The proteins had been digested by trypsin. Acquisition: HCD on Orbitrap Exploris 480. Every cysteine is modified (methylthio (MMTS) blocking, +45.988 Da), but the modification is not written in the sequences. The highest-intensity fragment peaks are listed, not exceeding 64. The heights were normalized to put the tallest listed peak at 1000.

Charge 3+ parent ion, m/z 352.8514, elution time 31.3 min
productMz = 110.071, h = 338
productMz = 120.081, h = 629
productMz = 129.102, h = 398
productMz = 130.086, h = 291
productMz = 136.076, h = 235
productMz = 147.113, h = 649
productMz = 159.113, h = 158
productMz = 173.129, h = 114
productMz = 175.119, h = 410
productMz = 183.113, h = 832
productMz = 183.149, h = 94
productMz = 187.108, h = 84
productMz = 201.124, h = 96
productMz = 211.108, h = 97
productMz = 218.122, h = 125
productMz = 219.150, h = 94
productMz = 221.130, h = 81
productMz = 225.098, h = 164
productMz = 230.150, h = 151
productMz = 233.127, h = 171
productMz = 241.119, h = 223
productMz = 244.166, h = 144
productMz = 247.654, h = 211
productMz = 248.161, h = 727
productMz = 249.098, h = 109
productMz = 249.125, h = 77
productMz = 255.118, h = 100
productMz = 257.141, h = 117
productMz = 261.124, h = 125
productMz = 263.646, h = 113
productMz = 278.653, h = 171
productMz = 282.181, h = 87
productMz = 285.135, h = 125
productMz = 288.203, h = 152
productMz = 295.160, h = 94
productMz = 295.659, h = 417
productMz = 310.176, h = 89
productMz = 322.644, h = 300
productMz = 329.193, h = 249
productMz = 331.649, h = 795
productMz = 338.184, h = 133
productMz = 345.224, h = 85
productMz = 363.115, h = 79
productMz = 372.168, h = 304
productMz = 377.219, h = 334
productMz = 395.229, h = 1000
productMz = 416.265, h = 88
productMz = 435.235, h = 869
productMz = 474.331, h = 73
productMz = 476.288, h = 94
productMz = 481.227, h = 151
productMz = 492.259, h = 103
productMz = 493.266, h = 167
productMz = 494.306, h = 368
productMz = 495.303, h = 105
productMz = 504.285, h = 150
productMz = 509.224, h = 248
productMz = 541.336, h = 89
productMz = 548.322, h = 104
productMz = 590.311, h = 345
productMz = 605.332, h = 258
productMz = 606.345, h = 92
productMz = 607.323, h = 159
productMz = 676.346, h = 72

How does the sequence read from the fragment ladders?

A precursor at m/z 352.8514 with charge 3+ means a neutral mass of 1055.532 Da.

y ions read from the C-terminal end; the starting point is water plus a proton (19.018):
y1 175.119: +156.101 = R
y2 338.184: +163.065 = Y
y3 435.235: +97.051 = P
y4 548.322: +113.087 = L/I
Intact peptide (MH+) less the final y ion: 508.22 = a gap (residues unknown)

b ladder, read from the N-terminal end, beginning with a proton (1.007):
b2 225.098: +224.091 = a gap consistent with H + S
b3 372.168: +147.070 = F
b4 509.224: +137.056 = H

So far the sequence reads [224.091]FHLPYR, with masses in place of the unread parts. Each L may be isoleucine.

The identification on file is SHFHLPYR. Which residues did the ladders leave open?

SH accounts for the 224.091 gap (calc. 224.091).
Calculated mass 1055.530 Da; observed 1055.532 Da.

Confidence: 99%
Matched peaks:
175.119: y1
338.184: y2
435.235: y3
218.122: y3^2+
548.322: y4
225.098: b2
372.168: b3
509.224: b4
255.118: b4^2+
110.071: imm H
120.081: imm F
136.076: imm Y